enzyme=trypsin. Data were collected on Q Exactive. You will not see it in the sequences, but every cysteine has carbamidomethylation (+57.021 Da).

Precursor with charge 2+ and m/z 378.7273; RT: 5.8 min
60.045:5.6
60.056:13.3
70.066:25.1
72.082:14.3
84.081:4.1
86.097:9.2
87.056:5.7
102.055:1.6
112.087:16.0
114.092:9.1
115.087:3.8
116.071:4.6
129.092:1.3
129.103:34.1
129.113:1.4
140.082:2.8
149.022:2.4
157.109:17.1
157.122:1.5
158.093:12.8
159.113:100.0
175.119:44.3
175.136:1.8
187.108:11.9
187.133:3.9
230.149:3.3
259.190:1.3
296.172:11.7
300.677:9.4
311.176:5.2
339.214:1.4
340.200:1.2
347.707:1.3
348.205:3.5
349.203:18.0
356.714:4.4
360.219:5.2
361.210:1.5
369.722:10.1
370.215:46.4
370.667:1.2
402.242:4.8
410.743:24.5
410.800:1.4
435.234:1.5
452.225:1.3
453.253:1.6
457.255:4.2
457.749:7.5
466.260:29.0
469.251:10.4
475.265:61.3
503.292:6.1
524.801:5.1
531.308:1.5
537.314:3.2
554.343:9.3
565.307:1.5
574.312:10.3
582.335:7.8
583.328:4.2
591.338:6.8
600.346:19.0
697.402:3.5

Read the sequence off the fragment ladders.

With a charge of 2+, the precursor at m/z 378.7273 amounts to 755.440 Da as a neutral molecule.

We read the y series from the C-terminus, starting from water plus a proton (19.018):
y1 175.119: +156.101 = R
y(n) 402.242: +227.123 = a gap consistent with A + R, or L/I + N, or Q + V
y(n) 503.292: +101.050 = T
y(n) 600.346: +97.054 = P
Last y ion to whole peptide (MH+): 156.10 = R

b ladder (N-terminus first), start = proton (1.007):
b(n) 469.251: +468.244 = a gap of unknown composition
b(n) 582.335: +113.084 = L/I
Final b -> MH+ less water: 156.10 = R

From b 469.251, y 402.242 and the neutral mass: 114.04 = a gap consistent with N, or G + G

From these steps alone: RPT<gap 114.04>LR. L = Leu or Ile.

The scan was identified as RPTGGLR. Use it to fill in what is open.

The gap of 114.04 is GG, calculated 114.043.
Calculated mass 755.440 Da; observed 755.440 Da.

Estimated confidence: very high
Peak identities:
| m/z | ion |
|---|---|
| 70.066 | imm P |
| 86.097 | imm L/I |
| 112.087 | imm R-NH3 |
| 129.113 | a1+ |
| 157.109 | y1-H2O+ |
| 158.093 | y1-NH3+ |
| 175.119 | y1+ |
| 300.677 | y6++ |
| 369.722 | p-H2O++ |
| 370.215 | p-NH3++ |
| 402.242 | y4+ |
| 452.225 | b5-NH3+ |
| 469.251 | b5+ |
| 503.292 | y5+ |
| 554.343 | a6+ |
| 565.307 | b6-NH3+ |
| 582.335 | b6+ |
| 600.346 | y6+ |